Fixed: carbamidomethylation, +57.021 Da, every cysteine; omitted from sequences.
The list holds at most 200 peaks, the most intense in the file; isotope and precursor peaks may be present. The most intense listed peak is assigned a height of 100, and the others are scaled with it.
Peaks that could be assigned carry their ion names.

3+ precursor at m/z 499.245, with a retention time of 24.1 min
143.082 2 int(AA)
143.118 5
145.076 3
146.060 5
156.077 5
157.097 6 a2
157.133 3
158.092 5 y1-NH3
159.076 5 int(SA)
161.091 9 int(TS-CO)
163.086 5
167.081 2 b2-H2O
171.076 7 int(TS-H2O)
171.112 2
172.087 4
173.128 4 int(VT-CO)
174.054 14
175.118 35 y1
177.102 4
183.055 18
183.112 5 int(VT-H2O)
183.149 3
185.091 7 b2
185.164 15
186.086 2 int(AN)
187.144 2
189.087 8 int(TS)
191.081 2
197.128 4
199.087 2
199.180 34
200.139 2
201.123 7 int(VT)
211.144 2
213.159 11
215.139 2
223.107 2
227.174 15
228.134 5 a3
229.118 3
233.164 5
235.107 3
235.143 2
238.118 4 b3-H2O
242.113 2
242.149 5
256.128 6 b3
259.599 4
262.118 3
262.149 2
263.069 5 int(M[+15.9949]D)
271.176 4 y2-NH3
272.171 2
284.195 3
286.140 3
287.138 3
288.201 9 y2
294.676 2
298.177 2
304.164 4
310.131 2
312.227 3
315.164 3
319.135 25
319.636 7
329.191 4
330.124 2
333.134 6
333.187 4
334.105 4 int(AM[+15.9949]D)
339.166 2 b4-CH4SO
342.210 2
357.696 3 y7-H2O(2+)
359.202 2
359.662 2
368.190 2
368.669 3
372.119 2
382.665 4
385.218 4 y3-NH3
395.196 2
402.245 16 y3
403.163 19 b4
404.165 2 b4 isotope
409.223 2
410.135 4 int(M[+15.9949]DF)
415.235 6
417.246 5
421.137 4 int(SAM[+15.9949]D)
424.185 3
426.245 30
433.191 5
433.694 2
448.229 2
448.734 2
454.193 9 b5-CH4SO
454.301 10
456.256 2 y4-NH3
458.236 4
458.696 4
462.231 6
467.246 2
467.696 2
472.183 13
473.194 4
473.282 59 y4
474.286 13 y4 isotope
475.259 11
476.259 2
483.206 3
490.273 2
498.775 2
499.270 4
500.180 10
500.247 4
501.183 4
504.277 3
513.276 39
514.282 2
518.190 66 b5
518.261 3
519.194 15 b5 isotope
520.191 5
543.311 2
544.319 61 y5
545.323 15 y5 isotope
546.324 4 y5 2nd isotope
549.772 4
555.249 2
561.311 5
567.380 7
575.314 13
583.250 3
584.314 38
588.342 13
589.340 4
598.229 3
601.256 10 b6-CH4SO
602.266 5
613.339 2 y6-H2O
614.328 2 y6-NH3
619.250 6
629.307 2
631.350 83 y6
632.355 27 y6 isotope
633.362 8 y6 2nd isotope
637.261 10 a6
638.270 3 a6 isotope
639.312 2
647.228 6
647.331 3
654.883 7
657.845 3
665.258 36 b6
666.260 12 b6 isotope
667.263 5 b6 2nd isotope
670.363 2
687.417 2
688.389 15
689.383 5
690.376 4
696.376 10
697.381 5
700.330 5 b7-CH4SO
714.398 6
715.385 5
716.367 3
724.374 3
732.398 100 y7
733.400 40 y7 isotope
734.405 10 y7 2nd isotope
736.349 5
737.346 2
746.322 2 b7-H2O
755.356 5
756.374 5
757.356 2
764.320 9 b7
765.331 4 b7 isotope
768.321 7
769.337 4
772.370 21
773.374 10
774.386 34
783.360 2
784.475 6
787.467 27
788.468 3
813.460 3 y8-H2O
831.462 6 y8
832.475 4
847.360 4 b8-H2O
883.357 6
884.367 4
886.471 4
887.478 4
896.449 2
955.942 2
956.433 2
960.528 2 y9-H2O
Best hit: PSAM[+15.9949]DFVTSAANLR
Estimated confidence: 99%
Mods: oxidation on M4
Matched intensity: 50%
Backbone bonds with an ion: 12 of 13
Protein: SUMO-activating enzyme subunit 2 (UBA2, Q9UBT2)
Taxon: Homo sapiens
Precursor neutral mass: 1494.713 Da
Order not fixed by the main ion series: P1-S2

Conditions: The specimen is from Homo sapiens. The sample: run type: fraction series; strain: Jurkat; material: cell lysate; extract: ubiquitinated peptides (COFRADIC enrichment); method: Q Exactive. Tandem mass spectra were obtained by HCD.